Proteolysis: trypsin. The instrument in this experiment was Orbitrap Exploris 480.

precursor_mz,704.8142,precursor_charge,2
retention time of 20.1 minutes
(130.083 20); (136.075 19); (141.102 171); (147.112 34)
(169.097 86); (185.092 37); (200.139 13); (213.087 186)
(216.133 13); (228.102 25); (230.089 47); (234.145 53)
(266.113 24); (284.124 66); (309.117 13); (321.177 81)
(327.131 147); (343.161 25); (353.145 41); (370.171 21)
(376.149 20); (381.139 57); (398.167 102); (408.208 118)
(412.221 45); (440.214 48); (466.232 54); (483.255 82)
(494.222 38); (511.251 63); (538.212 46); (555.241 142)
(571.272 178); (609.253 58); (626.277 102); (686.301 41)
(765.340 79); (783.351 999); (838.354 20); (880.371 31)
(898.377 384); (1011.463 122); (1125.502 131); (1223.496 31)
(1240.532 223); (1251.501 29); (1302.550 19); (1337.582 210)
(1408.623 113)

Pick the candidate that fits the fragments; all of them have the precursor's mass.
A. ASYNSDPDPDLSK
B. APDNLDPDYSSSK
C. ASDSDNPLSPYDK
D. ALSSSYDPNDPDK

The answer is APDNLDPDYSSSK, option B. Count of matched b and y ions: 3 for A, 18 for B, 2 for C and 3 for D.

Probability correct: 99%
Interpreted peaks: 783.351 -> y7, 898.377 -> y8, 1240.532 -> y11, 1337.582 -> y12, 213.087 -> PD internal, 571.272 -> y5, 141.102 -> a2, 327.131 -> PDN internal, 555.241 -> PDNLD internal, 1125.502 -> y10, 1011.463 -> y9, 408.208 -> y4, 1408.623 -> prec, 626.277 -> b6, 398.167 -> b4, 169.097 -> b2, 483.255 -> a5, 321.177 -> y3, 765.340 -> y7-H2O, 284.124 -> b3, 511.251 -> b5, 609.253 -> b6-NH3, 381.139 -> b4-NH3, 234.145 -> y2, 440.214 -> PDNL internal, 686.301 -> y6, 494.222 -> b5-NH3, 185.092 -> PD-CO internal, 147.112 -> y1, 1223.496 -> y11-NH3, 880.371 -> y8-H2O, 343.161 -> DNL internal, 266.113 -> b3-H2O, 370.171 -> a4, 376.149 -> PDY internal, 838.354 -> b8, 136.075 -> immonium Y, 216.133 -> y2-H2O